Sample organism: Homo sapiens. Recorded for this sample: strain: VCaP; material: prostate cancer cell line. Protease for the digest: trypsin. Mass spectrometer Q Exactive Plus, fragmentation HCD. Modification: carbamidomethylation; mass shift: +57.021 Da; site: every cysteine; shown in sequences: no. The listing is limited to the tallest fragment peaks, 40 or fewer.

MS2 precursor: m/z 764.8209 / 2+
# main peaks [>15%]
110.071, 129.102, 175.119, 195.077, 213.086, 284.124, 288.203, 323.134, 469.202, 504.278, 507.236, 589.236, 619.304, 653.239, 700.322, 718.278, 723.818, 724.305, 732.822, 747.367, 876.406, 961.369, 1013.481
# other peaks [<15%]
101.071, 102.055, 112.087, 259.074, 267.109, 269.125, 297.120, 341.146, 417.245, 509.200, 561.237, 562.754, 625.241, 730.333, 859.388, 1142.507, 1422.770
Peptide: (-17.03)-QM(+15.99)QEHEQDSELR [0.99]
Modified residues: cyclisation to pyroglutamate on the N-terminus and oxidation on M2
Theoretical neutral mass: 1527.6260 Da
Error: +0.8 ppm
Matched intensity: 71%
Cleavages seen: 10 of 11
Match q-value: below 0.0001
Species: Homo sapiens
Residues the ladder does not order: Q1-M2
Marked peaks: y1 175.119; y2 288.203; y3 417.245; y4 504.278; y5 619.304; y6 747.367; y7 876.406; y8(2+) 507.236; y9 1142.507; b2 259.074; b5 653.239; y6-17 730.333; y9-18(2+) 562.754; b2-64 195.077; b3-64 323.134; b5-64 589.236; b6-64 718.278; b8-64 961.369; a5 625.241; precursor-64(2+) 732.822; int. EH 267.109; immonium Q 101.071; immonium E 102.055; immonium H 110.071; immonium R-17 112.087